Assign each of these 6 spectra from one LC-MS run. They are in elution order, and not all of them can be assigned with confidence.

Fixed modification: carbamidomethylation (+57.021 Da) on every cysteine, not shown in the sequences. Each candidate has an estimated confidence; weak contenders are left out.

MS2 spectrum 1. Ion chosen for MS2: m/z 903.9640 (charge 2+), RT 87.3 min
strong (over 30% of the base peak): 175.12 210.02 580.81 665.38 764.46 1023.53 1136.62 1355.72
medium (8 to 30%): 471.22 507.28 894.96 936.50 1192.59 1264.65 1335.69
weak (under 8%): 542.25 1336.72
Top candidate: DGINAAQLSGDVPQHKR isolated at M+1 [99%]
Cleavages seen: 8 of 16
Assigned peaks: 175.12 y1, 665.38 y5, 764.46 y6, 936.50 y8, 1023.53 y9, 1136.62 y10, 1264.65 y11, 1335.69 y12, 471.22 b5, 542.25 b6, 894.96 prec-NH3²⁺

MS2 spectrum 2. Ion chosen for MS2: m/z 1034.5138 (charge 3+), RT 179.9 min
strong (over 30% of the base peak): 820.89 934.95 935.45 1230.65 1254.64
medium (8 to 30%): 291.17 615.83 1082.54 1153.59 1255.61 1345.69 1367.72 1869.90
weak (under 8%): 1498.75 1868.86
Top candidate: AISNWYKDRYEVDIDPESEAIVTIGSK isolated at M+3 [60%] / other [40%]
Assigned peaks: 291.17 y3, 1230.65 y12, 615.83 y12²⁺, 1345.69 y13, 820.89 b13²⁺, 1868.86 b15, 934.95 b15²⁺, 1255.61 y22-NH3²⁺, 935.45 b15²⁺ iso1

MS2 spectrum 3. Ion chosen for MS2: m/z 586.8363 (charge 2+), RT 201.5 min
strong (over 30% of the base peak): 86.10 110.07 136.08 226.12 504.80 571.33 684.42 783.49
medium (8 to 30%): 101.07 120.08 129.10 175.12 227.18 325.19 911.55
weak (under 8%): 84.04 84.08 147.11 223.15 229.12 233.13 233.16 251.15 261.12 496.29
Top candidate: YPQVLPWLR isolated at M+1 [99%]
Cleavages seen: 6 of 8
Assigned peaks: 175.12 y1, 571.33 y4, 684.42 y5, 783.49 y6, 911.55 y7, 504.80 y8²⁺, 261.12 b2, 496.29 y8-NH3²⁺, 233.13 a2, 226.12 int. PQ, 325.19 int. PQV, 84.04 immonium Q-NH3, 86.10 immonium L/I, 101.07 immonium Q, 136.08 immonium Y

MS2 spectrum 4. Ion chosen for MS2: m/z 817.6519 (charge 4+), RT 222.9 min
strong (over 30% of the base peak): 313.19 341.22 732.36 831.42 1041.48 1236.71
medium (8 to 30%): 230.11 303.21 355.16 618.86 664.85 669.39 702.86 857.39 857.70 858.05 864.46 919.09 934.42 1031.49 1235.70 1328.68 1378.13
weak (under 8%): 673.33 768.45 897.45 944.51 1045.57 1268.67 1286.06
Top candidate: TQAGPFALAQTVTLEELEQAHAEGGNEALDR isolated at M+1 [60%] / other [40%]
Assigned peaks: 934.42 y17²⁺, 1041.48 y19²⁺, 230.11 b2, 673.33 b7, 1268.67 b13-H2O

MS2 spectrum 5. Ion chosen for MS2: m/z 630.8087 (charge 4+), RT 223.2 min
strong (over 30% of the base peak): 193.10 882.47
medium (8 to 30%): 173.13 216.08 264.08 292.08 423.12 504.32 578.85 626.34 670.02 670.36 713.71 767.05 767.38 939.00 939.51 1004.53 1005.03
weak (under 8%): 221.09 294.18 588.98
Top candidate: GYCMMIGGEKDVFERLEPLFK isolated at M+1 [90%]
Cleavages seen: 7 of 20
Assigned peaks: 294.18 y2, 504.32 y4, 882.47 y15²⁺, 939.00 y16²⁺, 626.34 y16³⁺, 1004.53 y17²⁺, 670.02 y17³⁺, 713.71 y18³⁺, 767.05 y19³⁺, 221.09 b2, 193.10 a2, 264.08 int. CM-CO, 292.08 int. CM, 423.12 int. CMM, 767.38 y19³⁺ iso1, 939.51 y16²⁺ iso1, 1005.03 y17²⁺ iso1

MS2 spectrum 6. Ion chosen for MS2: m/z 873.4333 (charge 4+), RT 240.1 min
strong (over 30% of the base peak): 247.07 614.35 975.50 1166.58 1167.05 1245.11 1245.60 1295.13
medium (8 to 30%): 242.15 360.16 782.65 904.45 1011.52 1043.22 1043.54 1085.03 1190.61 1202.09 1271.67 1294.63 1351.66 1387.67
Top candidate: LMN[+0.9840]AANVAIVSAYNDM[+15.9949]LSAHQPYVHFPEQIK isolated at M+2 [35%] / LMNAANVAIVSAYNDM[+15.9949]LSAHQPYVHFPEQIK isolated at M+3 [20%] / other [45%]
Assigned peaks (top candidate): 614.35 y5, 1167.05 y19²⁺, 1387.67 y24²⁺, 360.16 b3

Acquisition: Taxon: Pseudomonas putida KT2440. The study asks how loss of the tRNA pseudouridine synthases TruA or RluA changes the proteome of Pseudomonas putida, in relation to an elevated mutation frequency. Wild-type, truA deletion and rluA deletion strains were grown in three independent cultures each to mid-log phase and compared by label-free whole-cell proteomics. Conditions of this sample: strain: PaW85 (KT2440 isogenic); material: whole cells; genotype: wild type; medium: M9 glucose + casamino acids; time: mid-log phase. Digestion: trypsin. The peptides were measured on LTQ Orbitrap XL.